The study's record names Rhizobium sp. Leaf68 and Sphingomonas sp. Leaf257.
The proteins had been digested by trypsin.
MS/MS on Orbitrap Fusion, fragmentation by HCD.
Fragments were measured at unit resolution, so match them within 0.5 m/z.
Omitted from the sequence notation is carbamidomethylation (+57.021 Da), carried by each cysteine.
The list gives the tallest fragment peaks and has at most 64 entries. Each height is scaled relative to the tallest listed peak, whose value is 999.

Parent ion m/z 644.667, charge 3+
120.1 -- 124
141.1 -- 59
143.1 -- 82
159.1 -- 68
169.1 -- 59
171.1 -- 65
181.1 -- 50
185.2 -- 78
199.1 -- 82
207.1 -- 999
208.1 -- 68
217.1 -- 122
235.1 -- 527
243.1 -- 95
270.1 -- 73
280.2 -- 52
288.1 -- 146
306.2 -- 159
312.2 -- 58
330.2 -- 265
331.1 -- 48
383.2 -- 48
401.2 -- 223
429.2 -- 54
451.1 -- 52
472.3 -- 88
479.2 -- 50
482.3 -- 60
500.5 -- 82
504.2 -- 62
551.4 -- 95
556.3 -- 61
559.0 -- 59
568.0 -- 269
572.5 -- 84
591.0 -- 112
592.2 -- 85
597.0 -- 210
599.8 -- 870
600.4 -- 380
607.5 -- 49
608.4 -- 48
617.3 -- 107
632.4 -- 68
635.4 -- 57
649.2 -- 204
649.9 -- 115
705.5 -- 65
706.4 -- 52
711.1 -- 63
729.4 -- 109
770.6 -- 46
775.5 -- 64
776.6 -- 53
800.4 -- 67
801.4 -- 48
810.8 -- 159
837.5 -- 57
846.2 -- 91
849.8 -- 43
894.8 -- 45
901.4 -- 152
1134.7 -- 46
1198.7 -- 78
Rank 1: SFASDLIPTVTAHLNM[Oxidation]AK [near certain]
Modified residues: oxidation on M16
Molecular formula: C85H138N22O27S
Monoisotopic mass: 1930.9822 Da
Share of listed intensity explained: 47%
Bond coverage: 10 of 17
Residues whose order the peaks leave open: S1-F2, D5-I7, T9-V10, N15-K18
Fragment matches: {"120.1": "imm F", "207.1": "a2", "217.1": "b2-H2O", "235.1": "b2", "288.1": "b3-H2O", "306.2": "b3", "479.2": "y4", "551.4": "y10 2+", "591.0": "y11-H2O 2+", "592.2": "y5", "599.8": "y11 2+", "729.4": "y6", "770.6": "y14 2+", "775.5": "b15-H2O 2+", "800.4": "y7", "901.4": "y8", "1198.7": "y11"}